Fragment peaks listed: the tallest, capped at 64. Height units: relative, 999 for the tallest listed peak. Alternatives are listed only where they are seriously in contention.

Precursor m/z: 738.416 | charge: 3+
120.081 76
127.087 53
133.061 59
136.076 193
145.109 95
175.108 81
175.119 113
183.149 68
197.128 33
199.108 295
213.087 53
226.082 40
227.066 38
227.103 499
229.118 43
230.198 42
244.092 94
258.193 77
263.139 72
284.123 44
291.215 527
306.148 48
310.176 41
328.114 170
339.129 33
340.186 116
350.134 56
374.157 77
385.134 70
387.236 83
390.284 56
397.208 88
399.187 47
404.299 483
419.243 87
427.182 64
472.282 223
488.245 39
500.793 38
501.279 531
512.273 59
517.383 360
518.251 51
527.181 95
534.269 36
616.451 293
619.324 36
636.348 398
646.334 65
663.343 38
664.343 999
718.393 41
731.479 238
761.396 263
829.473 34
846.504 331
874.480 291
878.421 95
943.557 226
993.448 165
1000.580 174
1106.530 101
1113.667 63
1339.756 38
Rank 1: [iTRAQ4plex]-LENYPIPELGPN[Deamidated]DVLLK[iTRAQ4plex] (0.99)
Modified residues: an iTRAQ 4-plex tag on the N-terminus, deamidation on N12 and an iTRAQ 4-plex tag on K17
Elemental formula: C97[13C]6H165N21[15N]2O30
Monoisotopic mass: 2212.2235 Da
Share of listed intensity explained: 80%
Cleavages seen: 15 of 16
From protein: Sorbitol dehydrogenase (Sord, Q64442)
Position in protein: 22-38
Peak annotations:
120.081 76 none
127.087 53 none
133.061 59 none
136.076 193 immonium Y
145.109 95 tag ion
175.108 81 none
175.119 113 none
183.149 68 none
197.128 33 none
199.108 295 int(PE-CO)
213.087 53 int(PN[Deamidated])
226.082 40 int(EN-H2O)
227.066 38 none
227.103 499 int(PE)
229.118 43 none
230.198 42 a1
244.092 94 int(EN)
258.193 77 b1
263.139 72 none
284.123 44 none
291.215 527 y1
306.148 48 none
310.176 41 none
328.114 170 int(PN[Deamidated]D)
339.129 33 none
340.186 116 int(IPE)
350.134 56 none
374.157 77 none
385.134 70 int(GPN[Deamidated]D)
387.236 83 b2
390.284 56 none
397.208 88 int(PELG)
399.187 47 none
404.299 483 y2
419.243 87 none
427.182 64 int(PN[Deamidated]DV)
472.282 223 y7^2
488.245 39 none
500.793 38 y8^2
501.279 531 b3
512.273 59 none
517.383 360 y3
518.251 51 none
527.181 95 none
534.269 36 none
616.451 293 y4
619.324 36 none
636.348 398 a4
646.334 65 b4-H2O
663.343 38 none
664.343 999 b4
718.393 41 none
731.479 238 y5
761.396 263 b5
829.473 34 y6-NH3
846.504 331 y6
874.480 291 b6
878.421 95 none
943.557 226 y7
993.448 165 none
1000.580 174 y8
1106.530 101 none
1113.667 63 y9
1339.756 38 y11

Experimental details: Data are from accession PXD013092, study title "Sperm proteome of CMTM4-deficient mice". The biological material was derived from Mus musculus. Sample details: material: sperm; itraq mix: Cmtm4 knockout and wild type. The proteins had been digested by trypsin. What were the spectra measured on? Q Exactive.